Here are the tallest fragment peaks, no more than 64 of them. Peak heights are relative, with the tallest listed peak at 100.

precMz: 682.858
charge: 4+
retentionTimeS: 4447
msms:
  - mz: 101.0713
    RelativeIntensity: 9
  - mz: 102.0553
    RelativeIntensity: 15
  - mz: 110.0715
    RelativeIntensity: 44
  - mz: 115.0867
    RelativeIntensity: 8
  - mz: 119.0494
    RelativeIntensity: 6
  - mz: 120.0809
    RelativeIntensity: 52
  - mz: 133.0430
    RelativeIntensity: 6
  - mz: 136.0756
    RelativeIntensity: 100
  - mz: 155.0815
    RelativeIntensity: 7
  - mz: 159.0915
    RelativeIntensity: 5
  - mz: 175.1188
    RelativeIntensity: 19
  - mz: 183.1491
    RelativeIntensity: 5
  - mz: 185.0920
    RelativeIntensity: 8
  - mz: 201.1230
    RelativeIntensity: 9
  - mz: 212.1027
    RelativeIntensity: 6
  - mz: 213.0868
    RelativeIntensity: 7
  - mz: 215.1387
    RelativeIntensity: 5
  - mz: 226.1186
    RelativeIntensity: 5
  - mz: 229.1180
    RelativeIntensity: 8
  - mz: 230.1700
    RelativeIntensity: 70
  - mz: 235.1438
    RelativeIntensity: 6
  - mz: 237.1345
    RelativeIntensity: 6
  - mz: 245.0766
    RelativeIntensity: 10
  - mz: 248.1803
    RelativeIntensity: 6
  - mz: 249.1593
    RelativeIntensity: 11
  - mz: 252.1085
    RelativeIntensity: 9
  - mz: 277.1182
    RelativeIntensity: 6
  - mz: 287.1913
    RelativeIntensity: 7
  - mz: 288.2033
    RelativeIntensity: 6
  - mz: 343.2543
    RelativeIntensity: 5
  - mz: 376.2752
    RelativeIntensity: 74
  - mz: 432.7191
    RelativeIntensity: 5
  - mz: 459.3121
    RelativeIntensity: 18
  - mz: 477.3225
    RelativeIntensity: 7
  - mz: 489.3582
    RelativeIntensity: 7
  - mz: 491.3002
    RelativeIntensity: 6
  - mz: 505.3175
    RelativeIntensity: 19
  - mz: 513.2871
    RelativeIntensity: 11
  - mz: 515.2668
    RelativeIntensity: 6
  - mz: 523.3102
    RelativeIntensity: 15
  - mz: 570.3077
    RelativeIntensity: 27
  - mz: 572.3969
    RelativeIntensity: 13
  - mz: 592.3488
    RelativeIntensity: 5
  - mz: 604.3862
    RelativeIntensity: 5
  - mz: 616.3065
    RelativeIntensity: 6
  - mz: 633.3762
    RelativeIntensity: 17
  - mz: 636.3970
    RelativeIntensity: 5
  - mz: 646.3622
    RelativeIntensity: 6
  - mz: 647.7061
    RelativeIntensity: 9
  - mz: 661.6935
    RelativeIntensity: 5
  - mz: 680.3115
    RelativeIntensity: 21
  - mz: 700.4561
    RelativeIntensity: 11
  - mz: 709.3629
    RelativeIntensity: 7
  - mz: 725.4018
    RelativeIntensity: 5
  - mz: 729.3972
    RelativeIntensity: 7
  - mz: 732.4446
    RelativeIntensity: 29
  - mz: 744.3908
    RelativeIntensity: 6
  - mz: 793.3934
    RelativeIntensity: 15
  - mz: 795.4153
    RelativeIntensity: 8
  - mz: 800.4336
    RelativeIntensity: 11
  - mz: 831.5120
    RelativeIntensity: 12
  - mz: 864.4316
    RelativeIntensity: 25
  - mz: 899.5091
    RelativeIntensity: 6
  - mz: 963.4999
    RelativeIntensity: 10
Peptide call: (tmt)-M(ox)SDTLAVYIFEENHVVQEK(tmt) picked at isotope +2
Confidence: 0.98
Mods: a TMT 6/10/11-plex tag on the N-terminus, oxidation on M1 and a TMT 6/10/11-plex tag on K19 | Calculated mass: 2725.4039 Da | Share of listed intensity explained: 63% | Backbone bonds with an ion: 10 of 18 | Taxon: Homo sapiens | Observed mass: 2727.403 Da (M+2 peak)
Peak labels: 101.0713 (imm. Q); 102.0553 (imm. E); 110.0715 (imm. H); 120.0809 (imm. F); 136.0756 (imm. Y); 215.1387 (int TL); 230.1700 (tag ion); 237.1345 (int HV); 252.1085 (int NH); 277.1182 (int FE); 376.2752 (y1); 505.3175 (y2); 515.2668 (b3-CH4SO); 633.3762 (y3); 680.3115 (b4); 729.3972 (b5-CH4SO); 732.4446 (y4); 744.3908 (y10²⁺); 793.3934 (b5); 800.4336 (b6-CH4SO); 831.5120 (y5); 864.4316 (b6); 963.4999 (b7)

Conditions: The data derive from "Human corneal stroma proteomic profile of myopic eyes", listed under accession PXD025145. The sample under study is from Homo sapiens. Cross-sectional case-control study comparing the corneal stroma proteome of eyes with low versus high myopia, using lenticules removed during small incision lenticule extraction surgery. Nine eyes per group were pooled into three mixtures per group, labelled with TMT and analysed together in one multiplex split into fractions; key proteins were validated by PRM. Sample conditions: run type: fraction series; material: corneal stroma tissue (surgical lenticule); clinical group: myopia; tmt channels: low myopia (3 pools) and high myopia (3 pools); fraction: fraction 5. Proteolytic enzyme: trypsin. For these measurements the instrument was Q Exactive and fragmentation was done by HCD.